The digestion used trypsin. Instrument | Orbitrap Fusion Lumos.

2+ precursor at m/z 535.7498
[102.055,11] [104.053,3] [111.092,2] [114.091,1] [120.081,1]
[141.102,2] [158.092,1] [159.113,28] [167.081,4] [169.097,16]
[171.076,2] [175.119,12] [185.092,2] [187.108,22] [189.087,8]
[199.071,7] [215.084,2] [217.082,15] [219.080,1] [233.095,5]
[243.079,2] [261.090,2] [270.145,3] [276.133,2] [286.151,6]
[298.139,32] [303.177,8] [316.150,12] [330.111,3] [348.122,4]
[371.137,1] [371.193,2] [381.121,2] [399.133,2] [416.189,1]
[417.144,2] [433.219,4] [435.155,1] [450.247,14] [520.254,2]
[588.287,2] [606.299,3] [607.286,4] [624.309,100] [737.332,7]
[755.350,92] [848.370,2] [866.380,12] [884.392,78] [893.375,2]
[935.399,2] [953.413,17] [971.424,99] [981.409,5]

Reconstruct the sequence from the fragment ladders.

For the precursor at m/z 535.7498 in charge state 2+, the neutral mass is 1069.485 Da.

y series, C-terminal residue first, counted from water plus a proton (19.018):
y1 175.119: +156.101 = R
y2 303.177: +128.058 = Q
y3 450.247: +147.070 = F
y5 624.309: +174.062 = possibly S + S
y6 755.350: +131.041 = M
y7 884.392: +129.042 = E
y8 971.424: +87.032 = S
End of the y ladder to MH+: 99.07 = V

b ladder from the N-terminus, baseline proton = 1.007:
b2 187.108: +186.101 = a gap that could be S + V
b3 316.150: +129.042 = E

These steps get as far as VSEM(174.062 Da)FQR, leaving the gaps open.

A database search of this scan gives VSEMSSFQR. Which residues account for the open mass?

174.062: SS, 174.064 by calculation
Peptide mass: 1069.486 Da (calculated).

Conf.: confident, 99%
Peak identities:
- 102.055: imm E
- 104.053: imm M
- 120.081: imm F
- 158.092: y1-NH3
- 159.113: a2
- 169.097: b2-H2O
- 175.119: y1
- 187.108: b2
- 189.087: internal SE-CO
- 199.071: internal SE-H2O
- 217.082: internal SE
- 219.080: internal MS
- 233.095: internal EM-CO
- 243.079: internal EM-H2O
- 261.090: internal EM
- 276.133: internal FQ
- 286.151: y2-NH3
- 298.139: b3-H2O
- 303.177: y2
- 316.150: b3
- 330.111: internal SEM-H2O
- 348.122: internal SEM
- 433.219: y3-NH3
- 435.155: internal SEMS
- 450.247: y3
- 520.254: y4-NH3
- 606.299: y5-H2O
- 607.286: y5-NH3
- 624.309: y5
- 737.332: y6-H2O
- 755.350: y6
- 866.380: y7-H2O
- 884.392: y7
- 953.413: y8-H2O
- 971.424: y8